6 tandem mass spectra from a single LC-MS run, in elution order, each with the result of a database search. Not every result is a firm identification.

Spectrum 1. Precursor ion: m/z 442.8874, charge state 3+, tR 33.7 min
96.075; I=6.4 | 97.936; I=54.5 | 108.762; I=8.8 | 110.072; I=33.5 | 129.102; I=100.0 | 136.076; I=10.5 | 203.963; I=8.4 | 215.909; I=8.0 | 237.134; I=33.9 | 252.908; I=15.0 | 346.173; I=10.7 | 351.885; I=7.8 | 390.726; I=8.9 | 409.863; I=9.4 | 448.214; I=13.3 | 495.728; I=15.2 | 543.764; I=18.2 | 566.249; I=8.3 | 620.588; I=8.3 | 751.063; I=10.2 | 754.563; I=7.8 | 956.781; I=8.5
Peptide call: VHVSPDDKSGER via the M+1 peak
Confidence in the match: 0.90
Fragment ions:
96.075; I=6.4 [?] | 97.936; I=54.5 [?] | 108.762; I=8.8 [?] | 110.072; I=33.5 [imm H] | 129.102; I=100.0 [?] | 136.076; I=10.5 [?] | 203.963; I=8.4 [?] | 215.909; I=8.0 [?] | 237.134; I=33.9 [b2] | 252.908; I=15.0 [?] | 346.173; I=10.7 [y6++] | 351.885; I=7.8 [?] | 390.726; I=8.9 [?] | 409.863; I=9.4 [?] | 448.214; I=13.3 [y4] | 495.728; I=15.2 [y9++] | 543.764; I=18.2 [?] | 566.249; I=8.3 [?] | 620.588; I=8.3 [?] | 751.063; I=10.2 [?] | 754.563; I=7.8 [?] | 956.781; I=8.5 [?]

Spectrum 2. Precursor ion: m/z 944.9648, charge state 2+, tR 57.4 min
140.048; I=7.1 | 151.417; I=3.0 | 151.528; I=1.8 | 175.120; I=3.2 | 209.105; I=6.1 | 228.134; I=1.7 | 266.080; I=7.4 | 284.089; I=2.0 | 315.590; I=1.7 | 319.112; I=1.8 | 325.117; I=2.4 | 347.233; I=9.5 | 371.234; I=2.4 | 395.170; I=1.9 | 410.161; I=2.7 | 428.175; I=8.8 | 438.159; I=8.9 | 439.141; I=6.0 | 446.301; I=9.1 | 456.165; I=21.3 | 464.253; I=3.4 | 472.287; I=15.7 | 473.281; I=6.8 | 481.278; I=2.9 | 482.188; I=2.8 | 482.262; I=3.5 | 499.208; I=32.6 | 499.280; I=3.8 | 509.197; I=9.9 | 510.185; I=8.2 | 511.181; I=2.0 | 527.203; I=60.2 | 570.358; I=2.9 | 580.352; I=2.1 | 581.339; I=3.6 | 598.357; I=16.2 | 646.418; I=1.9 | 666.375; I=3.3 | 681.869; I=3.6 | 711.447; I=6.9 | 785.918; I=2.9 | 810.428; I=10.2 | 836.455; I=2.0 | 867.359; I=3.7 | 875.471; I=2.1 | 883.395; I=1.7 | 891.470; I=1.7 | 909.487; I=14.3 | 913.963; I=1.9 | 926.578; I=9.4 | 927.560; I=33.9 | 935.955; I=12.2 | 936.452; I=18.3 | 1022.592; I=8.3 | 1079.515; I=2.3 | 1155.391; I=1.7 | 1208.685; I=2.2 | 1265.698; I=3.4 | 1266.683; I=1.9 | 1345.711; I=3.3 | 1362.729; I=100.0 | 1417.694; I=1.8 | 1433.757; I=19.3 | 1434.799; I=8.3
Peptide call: C[Carbamidomethyl]GTHAPGWIVGSH[Carbamidomethyl]PSLR
Confidence in the match: 0.90
Fragment ions:
140.048; I=7.1 [?] | 151.417; I=3.0 [?] | 151.528; I=1.8 [?] | 175.120; I=3.2 [y1] | 209.105; I=6.1 [int(HA)] | 228.134; I=1.7 [?] | 266.080; I=7.4 [?] | 284.089; I=2.0 [?] | 315.590; I=1.7 [?] | 319.112; I=1.8 [b3] | 325.117; I=2.4 [?] | 347.233; I=9.5 [?] | 371.234; I=2.4 [?] | 395.170; I=1.9 [?] | 410.161; I=2.7 [?] | 428.175; I=8.8 [a4] | 438.159; I=8.9 [b4-H2O] | 439.141; I=6.0 [?] | 446.301; I=9.1 [?] | 456.165; I=21.3 [b4] | 464.253; I=3.4 [?] | 472.287; I=15.7 [y4] | 473.281; I=6.8 [?] | 481.278; I=2.9 [?] | 482.188; I=2.8 [?] | 482.262; I=3.5 [?] | 499.208; I=32.6 [a5] | 499.280; I=3.8 [?] | 509.197; I=9.9 [b5-H2O] | 510.185; I=8.2 [?] | 511.181; I=2.0 [?] | 527.203; I=60.2 [b5] | 570.358; I=2.9 [?] | 580.352; I=2.1 [?] | 581.339; I=3.6 [?] | 598.357; I=16.2 [?] | 646.418; I=1.9 [?] | 666.375; I=3.3 [y5] | 681.869; I=3.6 [y12++] | 711.447; I=6.9 [?] | 785.918; I=2.9 [y14++] | 810.428; I=10.2 [y7] | 836.455; I=2.0 [y15++] | 867.359; I=3.7 [b8] | 875.471; I=2.1 [?] | 883.395; I=1.7 [?] | 891.470; I=1.7 [y8-H2O] | 909.487; I=14.3 [y8] | 913.963; I=1.9 [?] | 926.578; I=9.4 [?] | 927.560; I=33.9 [?] | 935.955; I=12.2 [precursor-H2O++] | 936.452; I=18.3 [precursor-NH3++] | 1022.592; I=8.3 [y9] | 1079.515; I=2.3 [b10] | 1155.391; I=1.7 [?] | 1208.685; I=2.2 [?] | 1265.698; I=3.4 [y11] | 1266.683; I=1.9 [?] | 1345.711; I=3.3 [y12-NH3] | 1362.729; I=100.0 [y12] | 1417.694; I=1.8 [?] | 1433.757; I=19.3 [y13] | 1434.799; I=8.3 [?]

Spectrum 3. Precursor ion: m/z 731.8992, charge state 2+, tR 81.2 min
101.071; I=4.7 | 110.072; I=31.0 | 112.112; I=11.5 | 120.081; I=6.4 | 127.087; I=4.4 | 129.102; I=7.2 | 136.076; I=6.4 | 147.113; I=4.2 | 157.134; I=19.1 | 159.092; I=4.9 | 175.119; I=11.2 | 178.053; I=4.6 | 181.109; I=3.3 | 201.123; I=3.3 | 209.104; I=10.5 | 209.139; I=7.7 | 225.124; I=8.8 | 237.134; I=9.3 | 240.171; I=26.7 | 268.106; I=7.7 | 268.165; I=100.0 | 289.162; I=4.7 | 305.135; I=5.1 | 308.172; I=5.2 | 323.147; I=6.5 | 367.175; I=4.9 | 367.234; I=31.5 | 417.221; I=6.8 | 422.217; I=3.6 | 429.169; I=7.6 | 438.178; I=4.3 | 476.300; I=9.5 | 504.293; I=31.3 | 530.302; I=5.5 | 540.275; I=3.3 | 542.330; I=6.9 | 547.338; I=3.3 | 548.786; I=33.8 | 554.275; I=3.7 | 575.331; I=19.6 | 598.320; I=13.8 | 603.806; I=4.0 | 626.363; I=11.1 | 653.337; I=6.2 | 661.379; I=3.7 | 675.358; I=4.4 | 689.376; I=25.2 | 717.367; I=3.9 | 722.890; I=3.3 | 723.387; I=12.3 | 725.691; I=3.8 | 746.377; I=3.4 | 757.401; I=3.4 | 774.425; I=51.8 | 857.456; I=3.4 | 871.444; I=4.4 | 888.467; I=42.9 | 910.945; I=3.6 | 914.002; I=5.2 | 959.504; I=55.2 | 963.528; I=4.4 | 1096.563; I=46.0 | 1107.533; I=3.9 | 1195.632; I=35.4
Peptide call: [Delta:H(2)C(2)]-IQVHANPFLQNR
Confidence in the match: 0.75
Fragment ions:
101.071; I=4.7 [imm Q] | 110.072; I=31.0 [imm H] | 112.112; I=11.5 [a1] | 120.081; I=6.4 [imm F] | 127.087; I=4.4 [?] | 129.102; I=7.2 [?] | 136.076; I=6.4 [?] | 147.113; I=4.2 [?] | 157.134; I=19.1 [?] | 159.092; I=4.9 [?] | 175.119; I=11.2 [y1] | 178.053; I=4.6 [?] | 181.109; I=3.3 [int(HA-CO)] | 201.123; I=3.3 [?] | 209.104; I=10.5 [int(HA)] | 209.139; I=7.7 [int(VH-CO)] | 225.124; I=8.8 [?] | 237.134; I=9.3 [int(VH)] | 240.171; I=26.7 [a2] | 268.106; I=7.7 [?] | 268.165; I=100.0 [b2] | 289.162; I=4.7 [y2] | 305.135; I=5.1 [?] | 308.172; I=5.2 [int(VHA)] | 323.147; I=6.5 [int(HAN)] | 367.175; I=4.9 [?] | 367.234; I=31.5 [b3] | 417.221; I=6.8 [y3] | 422.217; I=3.6 [int(VHAN)] | 429.169; I=7.6 [?] | 438.178; I=4.3 [?] | 476.300; I=9.5 [a4] | 504.293; I=31.3 [b4] | 530.302; I=5.5 [y4] | 540.275; I=3.3 [y9-NH3++] | 542.330; I=6.9 [?] | 547.338; I=3.3 [a5] | 548.786; I=33.8 [y9++] | 554.275; I=3.7 [?] | 575.331; I=19.6 [b5] | 598.320; I=13.8 [y10++] | 603.806; I=4.0 [?] | 626.363; I=11.1 [?] | 653.337; I=6.2 [?] | 661.379; I=3.7 [a6] | 675.358; I=4.4 [?] | 689.376; I=25.2 [b6] | 717.367; I=3.9 [?] | 722.890; I=3.3 [precursor-H2O++] | 723.387; I=12.3 [precursor-NH3++] | 725.691; I=3.8 [?] | 746.377; I=3.4 [?] | 757.401; I=3.4 [y6-NH3] | 774.425; I=51.8 [y6] | 857.456; I=3.4 [?] | 871.444; I=4.4 [y7-NH3] | 888.467; I=42.9 [y7] | 910.945; I=3.6 [?] | 914.002; I=5.2 [?] | 959.504; I=55.2 [y8] | 963.528; I=4.4 [?] | 1096.563; I=46.0 [y9] | 1107.533; I=3.9 [?] | 1195.632; I=35.4 [y10]

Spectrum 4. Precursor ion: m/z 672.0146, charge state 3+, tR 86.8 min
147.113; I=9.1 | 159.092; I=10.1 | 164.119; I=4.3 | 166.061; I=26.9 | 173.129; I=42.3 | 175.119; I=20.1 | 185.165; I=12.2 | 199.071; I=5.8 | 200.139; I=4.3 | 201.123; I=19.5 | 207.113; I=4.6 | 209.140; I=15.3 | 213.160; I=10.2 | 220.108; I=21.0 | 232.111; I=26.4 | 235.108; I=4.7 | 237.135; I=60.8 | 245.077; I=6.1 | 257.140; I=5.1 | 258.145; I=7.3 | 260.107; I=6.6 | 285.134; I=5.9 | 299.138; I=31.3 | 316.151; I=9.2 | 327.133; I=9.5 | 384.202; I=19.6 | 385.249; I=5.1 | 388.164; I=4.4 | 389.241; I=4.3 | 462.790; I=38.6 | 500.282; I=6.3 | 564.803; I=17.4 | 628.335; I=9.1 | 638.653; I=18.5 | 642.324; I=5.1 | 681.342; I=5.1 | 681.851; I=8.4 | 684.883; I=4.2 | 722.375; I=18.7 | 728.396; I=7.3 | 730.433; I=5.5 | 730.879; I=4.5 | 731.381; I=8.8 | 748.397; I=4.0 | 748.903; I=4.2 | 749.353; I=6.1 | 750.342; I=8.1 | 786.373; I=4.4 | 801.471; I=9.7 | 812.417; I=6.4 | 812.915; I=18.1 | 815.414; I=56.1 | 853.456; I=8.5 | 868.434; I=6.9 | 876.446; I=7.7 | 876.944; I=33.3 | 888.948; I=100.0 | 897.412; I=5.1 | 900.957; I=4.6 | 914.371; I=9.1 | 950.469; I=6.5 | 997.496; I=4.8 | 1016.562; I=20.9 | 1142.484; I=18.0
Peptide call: VHFWSLDETEERVPLR via the M+1 peak
Confidence in the match: 0.90
Fragment ions:
147.113; I=9.1 [?] | 159.092; I=10.1 [imm W] | 164.119; I=4.3 [?] | 166.061; I=26.9 [?] | 173.129; I=42.3 [?] | 175.119; I=20.1 [y1] | 185.165; I=12.2 [?] | 199.071; I=5.8 [?] | 200.139; I=4.3 [?] | 201.123; I=19.5 [?] | 207.113; I=4.6 [?] | 209.140; I=15.3 [a2] | 213.160; I=10.2 [?] | 220.108; I=21.0 [?] | 232.111; I=26.4 [?] | 235.108; I=4.7 [?] | 237.135; I=60.8 [b2] | 245.077; I=6.1 [?] | 257.140; I=5.1 [?] | 258.145; I=7.3 [?] | 260.107; I=6.6 [?] | 285.134; I=5.9 [?] | 299.138; I=31.3 [?] | 316.151; I=9.2 [int(SLD)] | 327.133; I=9.5 [?] | 384.202; I=19.6 [b3] | 385.249; I=5.1 [?] | 388.164; I=4.4 [?] | 389.241; I=4.3 [?] | 462.790; I=38.6 [?] | 500.282; I=6.3 [y8++] | 564.803; I=17.4 [y9++] | 628.335; I=9.1 [?] | 638.653; I=18.5 [y15+++] | 642.324; I=5.1 [?] | 681.342; I=5.1 [?] | 681.851; I=8.4 [?] | 684.883; I=4.2 [?] | 722.375; I=18.7 [y12++] | 728.396; I=7.3 [?] | 730.433; I=5.5 [?] | 730.879; I=4.5 [?] | 731.381; I=8.8 [?] | 748.397; I=4.0 [?] | 748.903; I=4.2 [?] | 749.353; I=6.1 [?] | 750.342; I=8.1 [?] | 786.373; I=4.4 [?] | 801.471; I=9.7 [?] | 812.417; I=6.4 [?] | 812.915; I=18.1 [?] | 815.414; I=56.1 [y13++] | 853.456; I=8.5 [?] | 868.434; I=6.9 [?] | 876.446; I=7.7 [?] | 876.944; I=33.3 [?] | 888.948; I=100.0 [y14++] | 897.412; I=5.1 [?] | 900.957; I=4.6 [?] | 914.371; I=9.1 [?] | 950.469; I=6.5 [?] | 997.496; I=4.8 [?] | 1016.562; I=20.9 [?] | 1142.484; I=18.0 [?]

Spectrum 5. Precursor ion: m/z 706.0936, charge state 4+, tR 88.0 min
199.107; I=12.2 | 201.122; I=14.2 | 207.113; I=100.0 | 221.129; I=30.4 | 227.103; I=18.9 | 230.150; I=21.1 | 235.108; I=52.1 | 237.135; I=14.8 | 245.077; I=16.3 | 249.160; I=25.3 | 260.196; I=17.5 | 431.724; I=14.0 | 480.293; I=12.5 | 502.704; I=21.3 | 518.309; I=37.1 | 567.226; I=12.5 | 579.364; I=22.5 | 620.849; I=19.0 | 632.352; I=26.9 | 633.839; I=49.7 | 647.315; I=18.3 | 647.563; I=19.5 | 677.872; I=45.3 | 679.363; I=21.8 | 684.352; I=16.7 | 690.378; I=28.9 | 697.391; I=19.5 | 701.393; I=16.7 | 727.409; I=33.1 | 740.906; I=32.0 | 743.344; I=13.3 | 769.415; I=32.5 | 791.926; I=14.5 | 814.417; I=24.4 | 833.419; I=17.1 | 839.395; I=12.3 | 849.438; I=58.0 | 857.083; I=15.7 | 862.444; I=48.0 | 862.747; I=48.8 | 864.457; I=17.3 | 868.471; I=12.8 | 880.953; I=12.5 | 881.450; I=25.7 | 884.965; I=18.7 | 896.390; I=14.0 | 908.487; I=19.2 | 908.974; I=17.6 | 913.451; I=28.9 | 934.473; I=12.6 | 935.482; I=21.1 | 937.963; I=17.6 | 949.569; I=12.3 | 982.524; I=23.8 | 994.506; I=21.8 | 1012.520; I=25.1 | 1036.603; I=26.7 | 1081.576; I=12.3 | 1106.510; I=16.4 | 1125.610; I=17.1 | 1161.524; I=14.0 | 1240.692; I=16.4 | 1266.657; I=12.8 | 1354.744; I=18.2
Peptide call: FSPEKDSC[Carbamidomethyl]TADEVNGFSGLKEVYLK via the M+1 peak
Confidence in the match: 0.90
Fragment ions:
199.107; I=12.2 [?] | 201.122; I=14.2 [?] | 207.113; I=100.0 [a2] | 221.129; I=30.4 [?] | 227.103; I=18.9 [?] | 230.150; I=21.1 [?] | 235.108; I=52.1 [b2] | 237.135; I=14.8 [?] | 245.077; I=16.3 [?] | 249.160; I=25.3 [?] | 260.196; I=17.5 [y2] | 431.724; I=14.0 [?] | 480.293; I=12.5 [?] | 502.704; I=21.3 [?] | 518.309; I=37.1 [?] | 567.226; I=12.5 [?] | 579.364; I=22.5 [?] | 620.849; I=19.0 [y11++] | 632.352; I=26.9 [?] | 633.839; I=49.7 [?] | 647.315; I=18.3 [y23++++] | 647.563; I=19.5 [y23++++ M+1] | 677.872; I=45.3 [y12++] | 679.363; I=21.8 [?] | 684.352; I=16.7 [?] | 690.378; I=28.9 [?] | 697.391; I=19.5 [?] | 701.393; I=16.7 [?] | 727.409; I=33.1 [y13++] | 740.906; I=32.0 [?] | 743.344; I=13.3 [?] | 769.415; I=32.5 [?] | 791.926; I=14.5 [y14++] | 814.417; I=24.4 [?] | 833.419; I=17.1 [?] | 839.395; I=12.3 [?] | 849.438; I=58.0 [y15++] | 857.083; I=15.7 [?] | 862.444; I=48.0 [?] | 862.747; I=48.8 [y23+++] | 864.457; I=17.3 [?] | 868.471; I=12.8 [?] | 880.953; I=12.5 [?] | 881.450; I=25.7 [?] | 884.965; I=18.7 [y16++] | 896.390; I=14.0 [?] | 908.487; I=19.2 [?] | 908.974; I=17.6 [?] | 913.451; I=28.9 [?] | 934.473; I=12.6 [?] | 935.482; I=21.1 [y17++] | 937.963; I=17.6 [?] | 949.569; I=12.3 [y8] | 982.524; I=23.8 [?] | 994.506; I=21.8 [?] | 1012.520; I=25.1 [?] | 1036.603; I=26.7 [y9] | 1081.576; I=12.3 [?] | 1106.510; I=16.4 [?] | 1125.610; I=17.1 [?] | 1161.524; I=14.0 [?] | 1240.692; I=16.4 [y11] | 1266.657; I=12.8 [?] | 1354.744; I=18.2 [y12]

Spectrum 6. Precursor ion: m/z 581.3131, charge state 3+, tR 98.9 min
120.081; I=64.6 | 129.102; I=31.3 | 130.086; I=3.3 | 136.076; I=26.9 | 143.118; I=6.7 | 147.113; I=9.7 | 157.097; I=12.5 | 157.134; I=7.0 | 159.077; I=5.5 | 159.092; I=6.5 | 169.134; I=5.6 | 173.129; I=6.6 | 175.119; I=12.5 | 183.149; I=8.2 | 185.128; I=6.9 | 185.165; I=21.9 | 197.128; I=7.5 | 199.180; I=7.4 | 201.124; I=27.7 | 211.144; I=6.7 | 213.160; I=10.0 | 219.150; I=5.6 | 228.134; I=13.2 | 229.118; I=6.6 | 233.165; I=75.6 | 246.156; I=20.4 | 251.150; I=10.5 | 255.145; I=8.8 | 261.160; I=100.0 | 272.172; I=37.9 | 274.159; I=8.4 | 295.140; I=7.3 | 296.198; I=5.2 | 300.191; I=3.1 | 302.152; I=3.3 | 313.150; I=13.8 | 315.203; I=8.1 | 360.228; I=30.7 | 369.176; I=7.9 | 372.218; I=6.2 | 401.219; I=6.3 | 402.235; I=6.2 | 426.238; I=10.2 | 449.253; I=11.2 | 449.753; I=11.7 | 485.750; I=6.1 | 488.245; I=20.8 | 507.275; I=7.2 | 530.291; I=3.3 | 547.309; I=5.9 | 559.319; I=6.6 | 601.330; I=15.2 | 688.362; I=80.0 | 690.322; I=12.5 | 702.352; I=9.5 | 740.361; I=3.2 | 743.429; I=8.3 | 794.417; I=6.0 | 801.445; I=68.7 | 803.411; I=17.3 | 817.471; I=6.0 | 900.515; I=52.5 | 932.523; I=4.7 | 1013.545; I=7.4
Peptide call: ADISIVEPIIC[Carbamidomethyl]QSPAK via the M+1 peak
Confidence in the match: 0.90
Fragment ions:
120.081; I=64.6 [?] | 129.102; I=31.3 [y1-H2O] | 130.086; I=3.3 [y1-NH3] | 136.076; I=26.9 [?] | 143.118; I=6.7 [?] | 147.113; I=9.7 [y1] | 157.097; I=12.5 [?] | 157.134; I=7.0 [?] | 159.077; I=5.5 [a2] | 159.092; I=6.5 [?] | 169.134; I=5.6 [?] | 173.129; I=6.6 [?] | 175.119; I=12.5 [?] | 183.149; I=8.2 [?] | 185.128; I=6.9 [?] | 185.165; I=21.9 [?] | 197.128; I=7.5 [?] | 199.180; I=7.4 [?] | 201.124; I=27.7 [y2-NH3] | 211.144; I=6.7 [?] | 213.160; I=10.0 [?] | 219.150; I=5.6 [?] | 228.134; I=13.2 [?] | 229.118; I=6.6 [?] | 233.165; I=75.6 [?] | 246.156; I=20.4 [?] | 251.150; I=10.5 [?] | 255.145; I=8.8 [?] | 261.160; I=100.0 [?] | 272.172; I=37.9 [?] | 274.159; I=8.4 [?] | 295.140; I=7.3 [?] | 296.198; I=5.2 [?] | 300.191; I=3.1 [?] | 302.152; I=3.3 [?] | 313.150; I=13.8 [?] | 315.203; I=8.1 [y3] | 360.228; I=30.7 [?] | 369.176; I=7.9 [b4-H2O] | 372.218; I=6.2 [?] | 401.219; I=6.3 [?] | 402.235; I=6.2 [y4] | 426.238; I=10.2 [?] | 449.253; I=11.2 [?] | 449.753; I=11.7 [?] | 485.750; I=6.1 [?] | 488.245; I=20.8 [?] | 507.275; I=7.2 [y9++] | 530.291; I=3.3 [y5] | 547.309; I=5.9 [?] | 559.319; I=6.6 [?] | 601.330; I=15.2 [?] | 688.362; I=80.0 [?] | 690.322; I=12.5 [y6] | 702.352; I=9.5 [?] | 740.361; I=3.2 [?] | 743.429; I=8.3 [?] | 794.417; I=6.0 [?] | 801.445; I=68.7 [?] | 803.411; I=17.3 [y7] | 817.471; I=6.0 [?] | 900.515; I=52.5 [?] | 932.523; I=4.7 [?] | 1013.545; I=7.4 [y9]

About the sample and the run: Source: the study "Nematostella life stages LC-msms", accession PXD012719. This sample is of Nematostella vectensis origin. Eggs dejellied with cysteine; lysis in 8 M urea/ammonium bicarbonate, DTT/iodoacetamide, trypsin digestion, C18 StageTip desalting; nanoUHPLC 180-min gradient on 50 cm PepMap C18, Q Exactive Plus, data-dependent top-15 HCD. The sample was digested using trypsin. Fragmentation: HCD.